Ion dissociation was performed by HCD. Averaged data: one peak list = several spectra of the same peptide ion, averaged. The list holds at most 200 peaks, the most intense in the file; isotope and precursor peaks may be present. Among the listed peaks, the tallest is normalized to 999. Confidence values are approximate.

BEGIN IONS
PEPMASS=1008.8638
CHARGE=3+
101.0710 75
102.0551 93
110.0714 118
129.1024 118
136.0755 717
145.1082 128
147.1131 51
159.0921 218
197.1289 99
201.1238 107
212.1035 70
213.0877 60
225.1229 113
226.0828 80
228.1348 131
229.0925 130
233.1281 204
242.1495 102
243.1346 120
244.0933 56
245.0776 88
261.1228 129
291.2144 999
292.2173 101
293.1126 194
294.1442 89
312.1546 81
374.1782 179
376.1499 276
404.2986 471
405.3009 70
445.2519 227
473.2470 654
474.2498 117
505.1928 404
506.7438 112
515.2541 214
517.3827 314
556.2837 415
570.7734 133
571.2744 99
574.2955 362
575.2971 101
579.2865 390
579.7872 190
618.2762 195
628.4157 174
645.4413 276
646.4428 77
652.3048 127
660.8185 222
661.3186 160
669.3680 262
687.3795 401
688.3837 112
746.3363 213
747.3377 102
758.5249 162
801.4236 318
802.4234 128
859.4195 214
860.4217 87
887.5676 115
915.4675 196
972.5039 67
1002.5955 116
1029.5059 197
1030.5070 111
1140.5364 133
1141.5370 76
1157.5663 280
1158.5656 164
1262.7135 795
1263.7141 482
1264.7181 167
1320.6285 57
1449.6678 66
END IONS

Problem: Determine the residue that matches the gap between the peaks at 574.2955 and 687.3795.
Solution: gap=113.0840; residue=leucine or isoleucine (L/I); residue mass=113.0841

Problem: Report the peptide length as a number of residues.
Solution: It has 23 residues.

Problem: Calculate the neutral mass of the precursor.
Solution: The value is 3023.570 Da, the product of (m/z − 1.00728) and 3.

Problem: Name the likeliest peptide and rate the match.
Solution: (+144.10)-DNVTLNNNQYELSLPYDEIQLIK(+144.10) (99%)

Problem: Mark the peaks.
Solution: 101.0710 (imm(Q)); 102.0551 (imm(E)); 136.0755 (imm(Y)); 145.1082 (tag ion); 201.1238 (internal-VT); 225.1229 (internal-EL-H2O); 228.1348 (internal-LN); 229.0925 (internal-NN); 233.1281 (internal-PY-CO); 242.1495 (internal-IQ); 243.1346 (internal-EL); 245.0776 (internal-DE); 261.1228 (internal-PY); 291.2144 (y1); 292.2173 (y1 M+1); 293.1126 (internal-YE); 374.1782 (b2); 376.1499 (internal-PYD); 404.2986 (y2); 405.3009 (y2 M+1); 445.2519 (a3); 473.2470 (b3); 474.2498 (b3 M+1); 505.1928 (internal-PYDE); 517.3827 (y3); 556.2837 (b4-H2O); 574.2955 (b4); 575.2971 (b4 M+1); 618.2762 (internal-PYDEI); 628.4157 (y4-NH3); 645.4413 (y4); 646.4428 (y4 M+1); 669.3680 (b5-H2O); 687.3795 (b5); 688.3837 (b5 M+1); 746.3363 (internal-PYDEIQ); 747.3377 (internal-PYDEIQ M+1); 758.5249 (y5); 801.4236 (b6); 802.4234 (b6 M+1); 887.5676 (y6); 915.4675 (b7); 1002.5955 (y7); 1029.5059 (b8); 1030.5070 (b8 M+1); 1140.5364 (b9-NH3); 1141.5370 (b9-NH3 M+1); 1157.5663 (b9); 1158.5656 (b9 M+1); 1262.7135 (y9); 1263.7141 (y9 M+1); 1264.7181 (y9 M+2); 1320.6285 (b10); 1449.6678 (b11)

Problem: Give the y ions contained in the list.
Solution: y1, y2, y3, y4, y5, y6, y7 and y9.

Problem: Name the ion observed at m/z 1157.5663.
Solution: Assignment for m/z 1157.5663: b9, i.e. the first 9 residues (DNVTLNNNQ), charge 1+.

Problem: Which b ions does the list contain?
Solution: b2, b3, b4, b5, b6, b7, b8, b9, b10 and b11.